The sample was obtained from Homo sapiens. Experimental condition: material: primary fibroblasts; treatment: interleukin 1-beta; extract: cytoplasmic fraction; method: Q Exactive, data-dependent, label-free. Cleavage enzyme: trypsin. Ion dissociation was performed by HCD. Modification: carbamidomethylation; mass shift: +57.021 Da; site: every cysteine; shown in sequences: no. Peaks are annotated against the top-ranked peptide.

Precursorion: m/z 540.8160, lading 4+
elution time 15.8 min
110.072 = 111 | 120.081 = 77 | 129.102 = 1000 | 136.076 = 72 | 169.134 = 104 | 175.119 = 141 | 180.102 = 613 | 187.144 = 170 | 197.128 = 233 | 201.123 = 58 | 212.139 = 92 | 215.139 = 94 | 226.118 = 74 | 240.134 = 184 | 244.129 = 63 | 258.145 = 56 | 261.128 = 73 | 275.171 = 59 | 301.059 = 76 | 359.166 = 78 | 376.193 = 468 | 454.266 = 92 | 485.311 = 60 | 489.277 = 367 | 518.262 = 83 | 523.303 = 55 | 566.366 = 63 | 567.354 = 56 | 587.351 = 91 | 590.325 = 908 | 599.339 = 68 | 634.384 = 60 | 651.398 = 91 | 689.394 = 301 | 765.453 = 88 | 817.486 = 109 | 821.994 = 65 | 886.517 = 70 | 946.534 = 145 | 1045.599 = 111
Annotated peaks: y5 590.325; y3 376.193; y4 489.277; y6 689.394; b2-CH4SO 197.128; KE-H2O internal 240.134; TI-CO internal 187.144; y8 946.534; y1 175.119; y9 1045.599; y7 817.486; TI internal 215.139; b4-CH4SO 454.266; y10^2 587.351; y11^2 651.398; y13^2 765.453; b4 518.262; y3-NH3 359.166; b2 261.128; y15^2 886.517; y14^2 821.994; DK internal 244.129; LDKK internal 485.311; VT internal 201.123; KE internal 258.145; y9^2 523.303
Assignment: LM(+15.99)KEILDKKVEKVTISNR, 0.99
PTMs: oxidation on M2; Calculated mass: 2159.2348 Da; Precursor neutral mass: 2159.235 Da